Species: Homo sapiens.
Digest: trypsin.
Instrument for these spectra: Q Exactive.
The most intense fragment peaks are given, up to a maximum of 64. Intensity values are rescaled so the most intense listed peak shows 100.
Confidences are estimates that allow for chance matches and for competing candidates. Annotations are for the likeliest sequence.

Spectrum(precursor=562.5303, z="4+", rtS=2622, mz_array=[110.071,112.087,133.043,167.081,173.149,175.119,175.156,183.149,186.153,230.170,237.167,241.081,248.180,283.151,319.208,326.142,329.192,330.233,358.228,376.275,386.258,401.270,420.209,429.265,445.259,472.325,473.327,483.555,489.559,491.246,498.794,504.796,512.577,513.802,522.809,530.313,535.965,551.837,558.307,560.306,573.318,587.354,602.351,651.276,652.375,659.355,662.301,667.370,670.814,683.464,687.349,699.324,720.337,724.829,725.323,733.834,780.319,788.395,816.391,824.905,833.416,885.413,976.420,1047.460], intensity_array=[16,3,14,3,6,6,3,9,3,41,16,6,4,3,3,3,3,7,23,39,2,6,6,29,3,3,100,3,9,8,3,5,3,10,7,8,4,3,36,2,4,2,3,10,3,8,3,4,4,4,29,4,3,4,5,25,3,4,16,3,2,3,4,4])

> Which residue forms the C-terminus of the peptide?
Lysine [K].

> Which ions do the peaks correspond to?
y1 at 376.275, y2 at 473.327, y2++ at 237.167, y4 at 683.464, b1 at 358.228, b2 at 429.265, b3 at 558.307, b4 at 687.349, b5 at 816.391, b6 at 976.420, b7 at 1047.460, b9++ at 670.814, b10++ at 699.324, y8-H3PO4++ at 551.837, y9-H3PO4++ at 587.354, y10-H3PO4++ at 667.370, b9-NH3++ at 662.301, b11-H3PO4++ at 733.834, a1 at 330.233, a2 at 401.270, a3 at 530.313, a4 at 659.355, a5 at 788.395, Imm-H at 110.071, Imm-R-NH3 at 112.087, Imm-C(cam) at 133.043, cleaved tag at 230.170

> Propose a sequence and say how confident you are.
1. [TMT6plex]-QAEEEC[Carbamidomethyl]AHRGS[Phospho]PLPK[TMT6plex], near certain, 99%

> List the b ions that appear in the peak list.
b1, b2, b3, b4, b5, b6, b7, b9 and b10.

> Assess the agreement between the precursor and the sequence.
Theoretical m/z 562.5303; mass error 0.0 ppm.

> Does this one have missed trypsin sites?
Cleavage was missed after R9, for a total of 1.

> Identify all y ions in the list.
y1, y2 and y4.